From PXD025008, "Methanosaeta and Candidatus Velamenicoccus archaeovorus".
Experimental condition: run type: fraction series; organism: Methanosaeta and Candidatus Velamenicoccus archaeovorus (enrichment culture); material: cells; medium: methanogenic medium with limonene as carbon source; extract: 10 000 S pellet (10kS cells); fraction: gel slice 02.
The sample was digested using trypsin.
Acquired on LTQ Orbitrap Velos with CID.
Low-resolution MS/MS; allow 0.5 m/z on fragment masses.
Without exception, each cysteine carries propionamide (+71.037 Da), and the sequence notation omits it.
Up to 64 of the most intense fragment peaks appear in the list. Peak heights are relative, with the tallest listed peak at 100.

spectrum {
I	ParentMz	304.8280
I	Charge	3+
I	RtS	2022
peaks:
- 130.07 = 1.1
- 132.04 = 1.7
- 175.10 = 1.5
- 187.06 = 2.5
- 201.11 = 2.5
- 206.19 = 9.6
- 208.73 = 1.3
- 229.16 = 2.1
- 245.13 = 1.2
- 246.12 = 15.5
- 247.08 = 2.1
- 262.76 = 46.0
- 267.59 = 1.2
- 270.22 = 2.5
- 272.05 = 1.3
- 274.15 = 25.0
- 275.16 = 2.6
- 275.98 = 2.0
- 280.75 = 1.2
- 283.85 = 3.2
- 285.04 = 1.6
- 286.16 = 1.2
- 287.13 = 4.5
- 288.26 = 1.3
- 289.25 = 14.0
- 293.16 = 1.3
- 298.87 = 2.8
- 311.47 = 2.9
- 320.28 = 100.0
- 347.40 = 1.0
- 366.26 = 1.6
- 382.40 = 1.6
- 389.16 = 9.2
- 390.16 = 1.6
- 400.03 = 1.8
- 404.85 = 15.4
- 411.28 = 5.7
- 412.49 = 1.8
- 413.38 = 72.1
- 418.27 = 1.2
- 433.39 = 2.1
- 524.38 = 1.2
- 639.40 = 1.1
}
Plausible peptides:
  SWDLHVR - 99%
Calculated monoisotopic mass: 911.4613 Da; Explained intensity: 77%
Peak assignments: 206.19 -> y_3++; 246.12 -> a_2; 262.76 -> y_4++; 274.15 -> y_2 or b_2; 298.87 -> parent-H2O+++; 320.28 -> y_5++ or b_5++; 389.16 -> b_3; 390.16 -> b_3 isotope; 411.28 -> y_3; 413.38 -> y_6++